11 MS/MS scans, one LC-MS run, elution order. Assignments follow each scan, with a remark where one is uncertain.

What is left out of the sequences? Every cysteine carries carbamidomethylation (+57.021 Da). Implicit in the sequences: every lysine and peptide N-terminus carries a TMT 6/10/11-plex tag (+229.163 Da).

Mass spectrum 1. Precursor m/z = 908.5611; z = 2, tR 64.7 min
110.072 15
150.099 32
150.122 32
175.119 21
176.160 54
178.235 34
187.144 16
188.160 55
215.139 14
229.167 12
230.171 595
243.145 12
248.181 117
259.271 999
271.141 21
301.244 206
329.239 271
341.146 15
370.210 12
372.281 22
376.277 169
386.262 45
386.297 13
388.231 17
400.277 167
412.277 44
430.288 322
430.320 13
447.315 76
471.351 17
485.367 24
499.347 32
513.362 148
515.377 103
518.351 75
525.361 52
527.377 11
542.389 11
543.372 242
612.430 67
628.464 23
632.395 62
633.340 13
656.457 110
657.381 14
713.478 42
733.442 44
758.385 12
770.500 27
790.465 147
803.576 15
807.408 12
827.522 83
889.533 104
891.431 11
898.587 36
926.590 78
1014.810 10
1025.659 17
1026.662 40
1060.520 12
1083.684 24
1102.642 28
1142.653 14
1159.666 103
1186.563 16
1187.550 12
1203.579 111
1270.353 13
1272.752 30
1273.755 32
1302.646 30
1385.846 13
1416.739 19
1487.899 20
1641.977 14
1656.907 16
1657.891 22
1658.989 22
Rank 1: VTIIGGGVVGTNAAK isolated at M+1
Match confidence: very high, 99%
Could also be: none close
Bonds covered: 14 of 14 | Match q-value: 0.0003 | Source protein: Alanine dehydrogenase (ald, Q08352) | Position in protein: 169-183 | Species: Bacillus subtilis | Order taken from the database: none
Peak labels: intact tag at 230.171, b2 at 430.288, b1 at 329.239, b3 at 543.372, a1 at 301.244, y1 at 376.277, y6 at 790.465, b4 at 656.457, y7 at 889.533, y11 at 1159.666, a3 at 515.377, b7 at 827.522, b8 at 926.590, y2 at 447.315, y3 at 518.351, y4 at 632.395, b3-H2O at 525.361, y5 at 733.442, b2-H2O at 412.277, b5 at 713.478, b9 iso1 at 1026.662, y12 iso1 at 1273.755, y12 at 1272.752, y10 at 1102.642, b6 at 770.500, a4 at 628.464, internal GGGV at 271.141, b9 at 1025.659, internal TI-CO at 187.144, internal TI at 215.139, y13 at 1385.846

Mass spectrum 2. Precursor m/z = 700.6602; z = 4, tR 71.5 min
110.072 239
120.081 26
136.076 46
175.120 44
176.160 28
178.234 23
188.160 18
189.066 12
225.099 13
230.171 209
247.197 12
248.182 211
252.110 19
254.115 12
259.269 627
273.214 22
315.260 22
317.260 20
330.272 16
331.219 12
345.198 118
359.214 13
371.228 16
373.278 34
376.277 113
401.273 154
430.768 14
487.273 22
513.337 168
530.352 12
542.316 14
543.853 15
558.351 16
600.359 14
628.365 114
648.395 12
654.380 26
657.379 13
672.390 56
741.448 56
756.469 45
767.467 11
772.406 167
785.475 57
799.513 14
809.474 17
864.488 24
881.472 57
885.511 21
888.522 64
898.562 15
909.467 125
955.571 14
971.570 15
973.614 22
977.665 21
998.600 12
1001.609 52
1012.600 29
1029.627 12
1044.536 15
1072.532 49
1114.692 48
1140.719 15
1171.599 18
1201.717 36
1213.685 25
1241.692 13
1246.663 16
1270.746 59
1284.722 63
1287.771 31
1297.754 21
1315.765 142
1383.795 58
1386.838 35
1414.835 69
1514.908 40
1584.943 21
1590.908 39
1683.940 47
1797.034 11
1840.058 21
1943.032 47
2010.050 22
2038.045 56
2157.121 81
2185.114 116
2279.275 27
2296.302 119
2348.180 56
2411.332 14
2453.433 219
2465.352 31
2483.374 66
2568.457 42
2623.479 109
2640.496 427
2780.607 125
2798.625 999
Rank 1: N[Deamidated]GKEIISNVVASQIESHKR isolated at M+2
Match confidence: high, 90%
Could also be: none close
Bonds covered: 13 of 18 | Source protein: tRNA N6-adenosine threonylcarbamoyltransferase (tsaD, O05518) | Position in protein: 26-44 | Species: Bacillus subtilis | Order taken from the database: G2-E4, S12-Q13, S16-K18
Peak labels: immonium H at 110.072, y18 at 2453.433, intact tag at 230.171, b8 at 1315.765, b1 at 345.198, b9 at 1414.835, b4 at 888.522, y9 at 1284.722, y10 at 1383.795, b5 at 1001.609, b6 at 1114.692, y13 at 1683.940, y4 at 756.469, y1 at 175.120, b7 at 1201.717, a9 at 1386.838, a8 at 1287.771, y8 at 1213.685, a5 at 973.614, y5 at 885.511, b11 at 1584.943, b8-H2O at 1297.754, y6 at 998.600, y14 at 1797.034

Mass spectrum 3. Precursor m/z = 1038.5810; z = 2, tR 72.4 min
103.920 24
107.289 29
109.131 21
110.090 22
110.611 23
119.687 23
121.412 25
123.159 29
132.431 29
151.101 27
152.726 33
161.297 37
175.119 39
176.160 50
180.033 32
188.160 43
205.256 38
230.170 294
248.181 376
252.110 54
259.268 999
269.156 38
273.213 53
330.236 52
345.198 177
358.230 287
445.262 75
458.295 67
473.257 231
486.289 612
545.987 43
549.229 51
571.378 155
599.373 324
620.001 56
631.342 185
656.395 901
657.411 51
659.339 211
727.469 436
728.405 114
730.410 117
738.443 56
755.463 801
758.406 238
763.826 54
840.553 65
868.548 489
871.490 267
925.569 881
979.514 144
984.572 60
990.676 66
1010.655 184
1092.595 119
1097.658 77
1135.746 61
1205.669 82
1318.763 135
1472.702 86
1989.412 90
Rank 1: N[Deamidated]QWVIIIHNPVQTQR
Match confidence: very high, 98%
Could also be: none close
Bonds covered: 9 of 14 | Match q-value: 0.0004 | Source protein: Uncharacterized protein YjdH (yjdH, O31649) | Position in protein: 107-121 | Species: Bacillus subtilis | Order taken from the database: H8-N9, P10-Q14
Peak labels: intact tag at 230.170, b5 at 871.490, b4 at 758.406, b2 at 473.257, b3 at 659.339, b1 at 345.198, y8 at 979.514, y11 at 1318.763, y9 at 1092.595, a4 at 730.410, y6 at 728.405, y10 at 1205.669, b7 at 1097.658, a2 at 445.262, b6 at 984.572, y1 at 175.119

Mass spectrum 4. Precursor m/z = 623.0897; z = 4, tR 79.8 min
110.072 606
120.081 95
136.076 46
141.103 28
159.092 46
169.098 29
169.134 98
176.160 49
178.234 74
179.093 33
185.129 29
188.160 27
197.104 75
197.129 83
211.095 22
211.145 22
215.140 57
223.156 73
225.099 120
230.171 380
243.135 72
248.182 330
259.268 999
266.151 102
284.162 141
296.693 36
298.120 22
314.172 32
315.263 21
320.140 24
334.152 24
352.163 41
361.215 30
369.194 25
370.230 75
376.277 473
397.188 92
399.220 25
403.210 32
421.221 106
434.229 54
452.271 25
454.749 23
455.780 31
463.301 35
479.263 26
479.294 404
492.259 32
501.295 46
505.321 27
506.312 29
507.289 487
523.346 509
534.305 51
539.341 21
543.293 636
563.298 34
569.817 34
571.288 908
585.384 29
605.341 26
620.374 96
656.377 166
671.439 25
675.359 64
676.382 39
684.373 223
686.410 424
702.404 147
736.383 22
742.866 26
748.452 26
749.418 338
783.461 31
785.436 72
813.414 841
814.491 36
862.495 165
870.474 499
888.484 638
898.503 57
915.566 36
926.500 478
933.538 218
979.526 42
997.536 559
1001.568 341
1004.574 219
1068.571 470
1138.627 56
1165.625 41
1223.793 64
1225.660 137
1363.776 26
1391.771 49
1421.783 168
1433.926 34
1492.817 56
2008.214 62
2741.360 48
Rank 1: M[Oxidation]GHIELAAPVSHIW[Oxidation]YFK
Match confidence: moderate, 70%
Could also be: none close
Peak labels: b3 at 571.288, b5 at 813.414, y4 at 888.484, a3 at 543.293, immonium H at 110.072, b7 at 997.536, y2 at 523.346, y4-H2O at 870.474, b3-CH4SO at 507.289, b6 at 926.500, y1 at 376.277, b8 at 1068.571, y3 at 686.410, intact tag at 230.171, y5 at 1001.568, b5-CH4SO at 749.418, b4 at 684.373, b8-CH4SO at 1004.574, b7-CH4SO at 933.538, y9 at 1421.783, a4 at 656.377, b6-CH4SO at 862.495, internal PVS at 284.162, y7 at 1225.660, internal SH at 225.099, internal PVSH at 421.221, internal PVS-H2O at 266.151, internal PV-CO at 169.134, b4-CH4SO at 620.374, immonium F at 120.081, internal PV at 197.129, internal SH-CO at 197.104, b2-CH4SO at 370.230, internal IE at 243.135, internal IE-CO at 215.140, a6 at 898.503, y6 at 1138.627, y10 at 1492.817, b2 at 434.229, internal PVSHI at 534.305, immonium W at 159.092, immonium Y at 136.076, b7-H2O at 979.526, b9 at 1165.625, y6²⁺ at 569.817, internal ELA at 314.172, internal AP at 169.098, internal LA at 185.129, internal AP-CO at 141.103, b6-H2O²⁺ at 454.749, internal PVSHIW[Oxidation] at 736.383

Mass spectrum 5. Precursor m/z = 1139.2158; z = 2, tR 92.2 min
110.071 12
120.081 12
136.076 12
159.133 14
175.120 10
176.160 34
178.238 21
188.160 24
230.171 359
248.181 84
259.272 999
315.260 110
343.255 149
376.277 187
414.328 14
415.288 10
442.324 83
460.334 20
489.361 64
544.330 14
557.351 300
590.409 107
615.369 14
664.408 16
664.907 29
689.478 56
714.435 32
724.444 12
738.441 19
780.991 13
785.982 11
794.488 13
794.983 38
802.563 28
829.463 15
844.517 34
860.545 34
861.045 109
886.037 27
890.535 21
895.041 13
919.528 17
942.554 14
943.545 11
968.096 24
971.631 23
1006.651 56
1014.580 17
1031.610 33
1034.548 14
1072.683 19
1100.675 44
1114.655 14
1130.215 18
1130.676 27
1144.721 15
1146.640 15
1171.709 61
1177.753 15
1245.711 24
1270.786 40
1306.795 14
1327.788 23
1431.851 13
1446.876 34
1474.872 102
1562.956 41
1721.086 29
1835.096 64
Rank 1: IVDGKEAVGFLVTIK isolated at M+1
Match confidence: very high, 99%
Could also be: none close
Bonds covered: 13 of 14 | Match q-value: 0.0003 | Source protein: Dihydrolipoyllysine-residue succinyltransferase component of 2-oxoglutarate dehydrogenase complex (odhB, P16263) | Position in protein: 390-404 | Species: Bacillus subtilis | Order taken from the database: G4-K5
Peak labels: intact tag at 230.171, b3 at 557.351, y1 at 376.277, b1 at 343.255, a1 at 315.260, y12²⁺ iso1 at 861.045, y3 at 590.409, b10 at 1474.872, b2 at 442.324, y2 at 489.361, y13 at 1835.096, b7 at 1171.709, y7 at 1006.651, y4 at 689.478, b6 at 1100.675, b8 at 1270.786, b11²⁺ iso1 at 794.983, y12²⁺ at 860.545, a10 at 1446.876, b9²⁺ iso1 at 664.907, y5 at 802.563, b5 at 971.631, a6 at 1072.683, b9²⁺ at 664.408, internal GKEA at 615.369, a2 at 414.328, internal GKE at 544.330, b11²⁺ at 794.488, immonium F at 120.081, internal GK at 415.288

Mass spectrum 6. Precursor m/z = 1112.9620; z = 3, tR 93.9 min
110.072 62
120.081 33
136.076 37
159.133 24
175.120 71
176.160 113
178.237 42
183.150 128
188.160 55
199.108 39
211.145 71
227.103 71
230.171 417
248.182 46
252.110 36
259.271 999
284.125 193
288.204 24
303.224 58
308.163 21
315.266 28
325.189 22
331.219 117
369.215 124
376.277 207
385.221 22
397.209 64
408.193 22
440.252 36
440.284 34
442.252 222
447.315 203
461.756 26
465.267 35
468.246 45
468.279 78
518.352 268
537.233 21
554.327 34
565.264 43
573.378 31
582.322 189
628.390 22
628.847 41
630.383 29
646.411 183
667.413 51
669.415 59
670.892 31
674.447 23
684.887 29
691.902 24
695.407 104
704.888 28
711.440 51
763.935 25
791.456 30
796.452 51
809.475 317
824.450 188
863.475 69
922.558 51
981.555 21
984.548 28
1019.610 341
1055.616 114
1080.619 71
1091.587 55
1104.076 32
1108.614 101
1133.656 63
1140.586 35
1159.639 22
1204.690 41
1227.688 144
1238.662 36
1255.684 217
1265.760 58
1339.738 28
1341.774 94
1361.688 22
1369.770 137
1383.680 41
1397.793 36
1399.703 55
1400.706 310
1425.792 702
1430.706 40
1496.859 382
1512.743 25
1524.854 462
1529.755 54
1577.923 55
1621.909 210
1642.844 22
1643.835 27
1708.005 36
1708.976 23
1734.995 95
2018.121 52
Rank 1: PDIRPHYFIGVPIPEGIANPIYQAAK isolated at M+2
Match confidence: very high, 99%
Could also be: none close
Bonds covered: 19 of 25 | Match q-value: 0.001 | Source protein: RNA 2',3'-cyclic phosphodiesterase (ytlP, O34570) | Position in protein: 2-27 | Species: Bacillus subtilis | Order taken from the database: P1-D2, I3-R4, P5-Y7, P14-G16
Peak labels: b10 at 1425.792, b11 at 1524.854, intact tag at 230.171, a11 at 1496.859, y7 at 1019.610, y5 at 809.475, y3 at 518.352, b2 at 442.252, b8 at 1255.684, b12 at 1621.909, y1 at 376.277, y2 at 447.315, internal PEG at 284.125, y4 at 646.411, a8 at 1227.688, internal PI-CO at 183.150, b7 at 1108.614, b13 at 1734.995, a7 at 1080.619, internal PI at 211.145, internal PE at 227.103, internal IPEG at 397.209, y8 at 1133.656, immonium H at 110.072, b7-NH3 at 1091.587, b16 at 2018.121, y6 at 922.558, b4 at 711.440, internal PEGIA at 468.246, y9 at 1204.690, internal PE-CO at 199.108, immonium Y at 136.076, a10 at 1397.793, b8-NH3 at 1238.662, immonium F at 120.081, b9²⁺ at 684.887, b10-NH3²⁺ at 704.888, internal NPI at 325.189, internal DIR at 385.221

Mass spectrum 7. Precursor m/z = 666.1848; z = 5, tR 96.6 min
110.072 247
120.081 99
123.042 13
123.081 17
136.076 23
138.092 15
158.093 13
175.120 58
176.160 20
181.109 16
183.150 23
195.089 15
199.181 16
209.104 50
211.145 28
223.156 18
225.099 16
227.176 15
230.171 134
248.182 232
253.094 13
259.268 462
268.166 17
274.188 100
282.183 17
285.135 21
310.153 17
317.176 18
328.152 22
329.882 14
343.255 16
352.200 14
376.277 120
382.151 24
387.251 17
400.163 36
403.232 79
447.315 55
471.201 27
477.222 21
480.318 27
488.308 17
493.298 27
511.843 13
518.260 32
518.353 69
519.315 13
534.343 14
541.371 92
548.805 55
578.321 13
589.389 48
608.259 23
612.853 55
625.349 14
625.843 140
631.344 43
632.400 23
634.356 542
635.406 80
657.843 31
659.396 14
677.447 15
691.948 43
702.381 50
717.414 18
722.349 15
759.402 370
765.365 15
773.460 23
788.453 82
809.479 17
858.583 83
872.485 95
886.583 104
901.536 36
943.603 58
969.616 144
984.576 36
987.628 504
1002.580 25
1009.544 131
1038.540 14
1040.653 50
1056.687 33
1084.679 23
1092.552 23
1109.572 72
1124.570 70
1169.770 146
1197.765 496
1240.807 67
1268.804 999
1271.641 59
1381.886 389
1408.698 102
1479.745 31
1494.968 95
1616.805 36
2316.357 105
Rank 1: EKGLTPLAILLTHAHFDHIGALDEVR isolated at M+2
Match confidence: very high, 99%
Could also be: none close
Bonds covered: 22 of 25 | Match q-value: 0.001 | Source protein: Probable metallo-hydrolase YqgX (yqgX, P54501) | Position in protein: 42-67 | Species: Bacillus subtilis | Order taken from the database: E1-G3, L11-T12
Peak labels: b8 at 1268.804, b5 at 987.628, b7 at 1197.765, b9 at 1381.886, y7 at 759.402, immonium H at 110.072, a7 at 1169.770, b5-H2O at 969.616, intact tag at 230.171, y9 at 1009.544, b17 at 2316.357, b4 at 886.583, y12 at 1408.698, y2 at 274.188, immonium F at 120.081, y8 at 872.485, b10 at 1494.968, a4 at 858.583, y3 at 403.232, y10 at 1124.570, a8 at 1240.807, y11 at 1271.641, y1 at 175.120, y6 at 702.381, internal HA at 209.104, y5 at 631.344, y14 at 1616.805, internal HFD at 400.163, a6 at 1056.687, y4 at 518.260, y13 at 1479.745, internal PL at 211.145, internal AHFD at 471.201, b6 at 1084.679, internal PL-CO at 183.150, internal HF at 285.135, internal PLA at 282.183, internal THA at 310.153, b3²⁺ at 387.251, internal IL-CO at 199.181, internal HA-CO at 181.109, internal DH-CO at 225.099, internal IL at 227.176, internal LTH at 352.200, internal DH at 253.094, y1-NH3 at 158.093

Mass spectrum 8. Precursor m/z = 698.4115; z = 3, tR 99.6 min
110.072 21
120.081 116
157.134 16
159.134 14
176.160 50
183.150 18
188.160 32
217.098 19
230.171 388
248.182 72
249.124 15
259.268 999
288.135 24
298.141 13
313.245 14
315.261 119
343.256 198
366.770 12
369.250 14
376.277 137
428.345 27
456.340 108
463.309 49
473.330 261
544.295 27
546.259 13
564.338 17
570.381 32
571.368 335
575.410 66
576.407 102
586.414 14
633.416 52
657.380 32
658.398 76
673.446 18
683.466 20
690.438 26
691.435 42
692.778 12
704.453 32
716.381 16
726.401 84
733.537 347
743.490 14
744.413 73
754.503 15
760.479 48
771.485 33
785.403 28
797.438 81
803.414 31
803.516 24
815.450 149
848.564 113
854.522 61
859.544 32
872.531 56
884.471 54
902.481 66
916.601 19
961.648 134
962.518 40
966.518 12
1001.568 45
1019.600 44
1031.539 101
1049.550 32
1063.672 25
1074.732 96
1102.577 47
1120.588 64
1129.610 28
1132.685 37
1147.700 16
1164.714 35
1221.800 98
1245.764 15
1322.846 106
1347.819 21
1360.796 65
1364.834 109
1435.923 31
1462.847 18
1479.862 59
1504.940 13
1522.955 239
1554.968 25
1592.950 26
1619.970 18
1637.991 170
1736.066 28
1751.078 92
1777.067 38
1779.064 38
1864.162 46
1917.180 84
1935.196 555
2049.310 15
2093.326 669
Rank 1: QGEISAFSAIVSSLPK isolated at M+1
Match confidence: very high, 99%
Could also be: none close
Bonds covered: 13 of 15 | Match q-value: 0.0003 | Source protein: Ribosomal RNA small subunit methyltransferase E (rsmE, P54461) | Position in protein: 180-195 | Species: Bacillus subtilis | Order taken from the database: Q1-E3
Peak labels: intact tag at 230.171, y2 at 473.330, b6 at 815.450, y1 at 376.277, immonium F at 120.081, b8-H2O at 1031.539, b5-H2O at 726.401, b6-H2O at 797.438, b5 at 744.413, b9 at 1120.588, y5 at 760.479, b9-H2O at 1102.577, b7 at 962.518, b4 at 657.380, b8 at 1049.550, y6 at 859.544, b3 at 544.295, y4 at 673.446, y3 at 586.414

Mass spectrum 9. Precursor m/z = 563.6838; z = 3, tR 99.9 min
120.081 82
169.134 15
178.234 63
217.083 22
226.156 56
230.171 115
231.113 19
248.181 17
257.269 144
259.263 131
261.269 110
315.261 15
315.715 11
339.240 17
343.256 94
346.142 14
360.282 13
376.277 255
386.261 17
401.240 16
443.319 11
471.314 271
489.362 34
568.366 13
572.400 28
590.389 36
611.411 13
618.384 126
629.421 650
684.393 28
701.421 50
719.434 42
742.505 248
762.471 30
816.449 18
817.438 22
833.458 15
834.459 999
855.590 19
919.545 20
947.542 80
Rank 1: LQFTDILGT[Dehydrated]IK
Match confidence: high, 90%
Could also be: none close
Bonds covered: 10 of 10 | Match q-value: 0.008 | Source protein: Glutamine synthetase (glnA, P12425) | Position in protein: 23-33 | Species: Bacillus subtilis | Order taken from the database: none
Peak labels: b5 at 834.459, y4 at 629.421, b2 at 471.314, y1 at 376.277, y5 at 742.505, b3 at 618.384, intact tag at 230.171, b1 at 343.256, immonium F at 120.081, b6 at 947.542, b4-H2O at 701.421, b4 at 719.434, a3 at 590.389, y2 at 489.362, y3 at 572.400, b5-NH3 at 817.438, internal TD at 217.083, a6 at 919.545, y6 at 855.590, b5-H2O at 816.449, a1 at 315.261, y4-H2O at 611.411, a2 at 443.319

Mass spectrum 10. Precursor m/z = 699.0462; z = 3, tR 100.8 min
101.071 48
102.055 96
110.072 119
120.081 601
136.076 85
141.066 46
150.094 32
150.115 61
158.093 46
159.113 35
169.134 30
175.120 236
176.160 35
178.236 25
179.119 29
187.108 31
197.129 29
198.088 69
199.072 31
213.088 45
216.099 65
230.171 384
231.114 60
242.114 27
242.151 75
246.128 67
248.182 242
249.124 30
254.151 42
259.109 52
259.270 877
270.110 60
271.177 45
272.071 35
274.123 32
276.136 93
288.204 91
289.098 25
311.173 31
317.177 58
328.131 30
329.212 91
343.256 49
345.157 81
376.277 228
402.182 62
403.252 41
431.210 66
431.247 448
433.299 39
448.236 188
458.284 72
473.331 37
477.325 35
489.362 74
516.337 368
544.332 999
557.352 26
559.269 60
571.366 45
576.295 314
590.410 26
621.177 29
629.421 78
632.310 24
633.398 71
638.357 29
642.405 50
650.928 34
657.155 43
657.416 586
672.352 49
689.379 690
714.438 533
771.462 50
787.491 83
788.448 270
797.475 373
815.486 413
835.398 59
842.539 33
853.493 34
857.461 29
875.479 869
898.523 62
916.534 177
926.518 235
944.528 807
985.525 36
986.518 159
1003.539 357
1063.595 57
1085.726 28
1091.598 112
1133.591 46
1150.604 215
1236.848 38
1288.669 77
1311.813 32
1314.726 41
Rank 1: SNILGTEFQSVLQCIR isolated at M+1
Match confidence: very high, 99%
Could also be: none close
Bonds covered: 14 of 15 | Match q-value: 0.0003 | Source protein: Lactate utilization protein B (lutB, O07021) | Position in protein: 300-315 | Species: Bacillus subtilis | Order taken from the database: S1-N2
Peak labels: b3 at 544.332, y7 at 875.479, b7 at 944.528, y5 at 689.379, immonium F at 120.081, b4 at 657.416, b5 at 714.438, b2 at 431.247, b6 at 815.486, intact tag at 230.171, b6-H2O at 797.475, a3 at 516.337, y8 at 1003.539, y4 at 576.295, y6 at 788.448, y1 at 175.120, b7-H2O at 926.518, y9 at 1150.604, y3 at 448.236, a7 at 916.534, y8-NH3 at 986.518, b8 at 1091.598, immonium E at 102.055, internal FQ at 276.136, y2 at 288.204, a6 at 787.491, a4 at 629.421, b10-H2O at 1288.669, internal LQ at 242.151, internal QS-H2O at 198.088, internal CI-CO at 246.128, y3-NH3 at 431.210, internal QS at 216.099, internal LQC at 402.182, y4-NH3 at 559.269, a8 at 1063.595, y5-NH3 at 672.352, immonium Q at 101.071, y9-NH3 at 1133.591, y1-NH3 at 158.093, y2-NH3 at 271.177, a2 at 403.252, y8-H2O at 985.525, internal SV-CO at 159.113, internal CI at 274.123, internal SV at 187.108, y7-H2O at 857.461, internal QC at 289.098

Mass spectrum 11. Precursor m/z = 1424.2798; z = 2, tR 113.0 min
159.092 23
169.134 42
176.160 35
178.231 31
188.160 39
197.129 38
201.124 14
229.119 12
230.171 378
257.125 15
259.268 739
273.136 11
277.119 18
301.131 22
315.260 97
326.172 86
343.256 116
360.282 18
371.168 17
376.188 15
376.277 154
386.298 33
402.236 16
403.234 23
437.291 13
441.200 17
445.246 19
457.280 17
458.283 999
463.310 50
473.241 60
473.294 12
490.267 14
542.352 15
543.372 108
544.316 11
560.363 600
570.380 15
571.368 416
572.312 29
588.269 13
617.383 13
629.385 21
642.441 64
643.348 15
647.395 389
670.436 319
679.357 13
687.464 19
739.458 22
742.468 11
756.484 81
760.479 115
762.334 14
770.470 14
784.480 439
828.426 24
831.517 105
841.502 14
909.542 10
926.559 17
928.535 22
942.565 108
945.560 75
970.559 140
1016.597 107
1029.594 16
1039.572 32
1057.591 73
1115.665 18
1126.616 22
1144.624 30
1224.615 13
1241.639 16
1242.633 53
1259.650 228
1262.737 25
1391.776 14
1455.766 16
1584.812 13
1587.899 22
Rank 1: IDIVNWSSDPVEFVANALSPSK isolated at M+1
Match confidence: very high, 99%
Could also be: none close
Bonds covered: 20 of 21 | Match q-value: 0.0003 | Source protein: Transcription termination/antitermination protein NusA (nusA, P32727) | Position in protein: 270-291 | Species: Bacillus subtilis | Order taken from the database: P10-V11
Peak labels: b2 at 458.283, y3 at 560.363, b5 at 784.480, b3 at 571.368, y4 at 647.395, intact tag at 230.171, b4 at 670.436, b9 at 1259.650, y1 at 376.277, b6 at 970.559, b1 at 343.256, y5 at 760.479, a3 at 543.372, a6 at 942.565, y8 at 1016.597, y6 at 831.517, a1 at 315.260, internal PVE at 326.172, a5 at 756.484, y7 at 945.560, b7 at 1057.591, a4 at 642.441, internal PVEF at 473.241, b9-NH3 at 1242.633, y2 at 463.310, internal PV-CO at 169.134, internal PV at 197.129, b7-H2O at 1039.572, b8 at 1144.624, internal PVEFV at 572.312, y10 at 1262.737, immonium W at 159.092, internal NW at 301.131, b8-H2O at 1126.616, y7-NH3 at 928.535, y13 at 1587.899, y4-H2O at 629.385, y9 at 1115.665, internal EF at 277.119, internal DPVE at 441.200, a7 at 1029.594, b9-H2O at 1241.639, b11 at 1455.766, y3-H2O at 542.352, internal PVEFVA at 643.348, internal VEF at 376.188, internal ANA at 257.125, y11 at 1391.776, internal LS at 201.124, b12 at 1584.812, internal DI at 229.119, internal NW-CO at 273.136, y5-H2O at 742.468

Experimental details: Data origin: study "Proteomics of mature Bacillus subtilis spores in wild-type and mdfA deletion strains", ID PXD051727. The sample was obtained from Bacillus subtilis PY79. Experimental condition: strain: PY79; material: mature spores; extract: high pH reversed-phase peptide fraction; fraction: 7. Digestion was done with trypsin. Recorded on Orbitrap Fusion.